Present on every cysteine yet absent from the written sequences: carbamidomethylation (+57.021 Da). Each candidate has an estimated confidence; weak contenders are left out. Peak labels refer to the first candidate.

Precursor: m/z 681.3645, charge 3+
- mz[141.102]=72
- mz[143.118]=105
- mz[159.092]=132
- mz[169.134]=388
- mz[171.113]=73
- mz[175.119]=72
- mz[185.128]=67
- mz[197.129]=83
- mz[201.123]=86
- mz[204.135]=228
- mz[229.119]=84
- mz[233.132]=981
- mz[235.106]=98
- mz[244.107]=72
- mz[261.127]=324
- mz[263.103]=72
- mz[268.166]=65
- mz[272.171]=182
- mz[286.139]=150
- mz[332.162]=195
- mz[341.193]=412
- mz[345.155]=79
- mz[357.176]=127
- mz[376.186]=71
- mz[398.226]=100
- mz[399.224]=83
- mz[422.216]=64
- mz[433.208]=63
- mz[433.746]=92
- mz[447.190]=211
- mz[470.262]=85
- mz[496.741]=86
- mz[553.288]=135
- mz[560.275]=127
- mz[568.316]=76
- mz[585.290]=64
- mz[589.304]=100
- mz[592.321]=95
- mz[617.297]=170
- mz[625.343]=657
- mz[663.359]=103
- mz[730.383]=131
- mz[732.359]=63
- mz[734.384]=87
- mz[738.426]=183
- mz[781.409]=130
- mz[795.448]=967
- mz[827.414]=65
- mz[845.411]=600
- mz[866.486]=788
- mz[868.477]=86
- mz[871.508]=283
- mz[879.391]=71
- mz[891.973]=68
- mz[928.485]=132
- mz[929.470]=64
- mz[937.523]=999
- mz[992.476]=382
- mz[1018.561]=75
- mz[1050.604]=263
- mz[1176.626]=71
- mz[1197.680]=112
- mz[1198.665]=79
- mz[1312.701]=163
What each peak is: 204.135 (y_2 +GK), 341.193 (y_3 +H), 568.316 (y_5 +NI), 625.343 (y_6 +G), 738.426 (y_7 +I), 795.448 (y_8 +G), 398.226 (y_8++), 866.486 (y_9 +A), 433.746 (y_9++), 937.523 (y_10 +A), 1050.604 (y_11 +L), 1197.680 (y_12 +F), 1312.701 (y_13 +D), 261.127 (b_2 +M(+15.99)I), 332.162 (b_3 +A), 447.190 (b_4 +D), 560.275 (b_5 +L), 617.297 (b_6 +G), 730.383 (b_7 +I), 845.411 (b_8 +D), 992.476 (b_9 +F), 197.129 (b_2-CH4SO), 268.166 (b_3-CH4SO), 781.409 (b_8-CH4SO), 928.485 (b_9-CH4SO), 233.132 (a_2), 589.304 (a_6), 143.118 (int(LG-CO)), 171.113 (int(LG)), 185.128 (int(IA)), 201.123 (int(DL-CO)), 229.119 (int(DL)), 235.106 (int(DF-CO)), 263.103 (int(DF)), 286.139 (int(DLG)), 357.176 (int(ADLG)), 376.186 (int(IDF)), 399.224 (int(DLGI)), 422.216 (int(GNIH)), 433.208 (int(GIDF))
Candidates:
* M(+15.99)IADLGIDFLAAGIGNIHGK	99%
PTMs: oxidation on M1
Elemental formula: C91H148N24O27S
Calculated mass: 2041.0666 Da
Matched intensity: 79%
Bonds covered: 16 of 19
Measured neutral mass: 2041.072 Da
Order taken from the database: M1-I2, N16-I17, G19-K20

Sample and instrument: The proteins were cleaved with trypsin.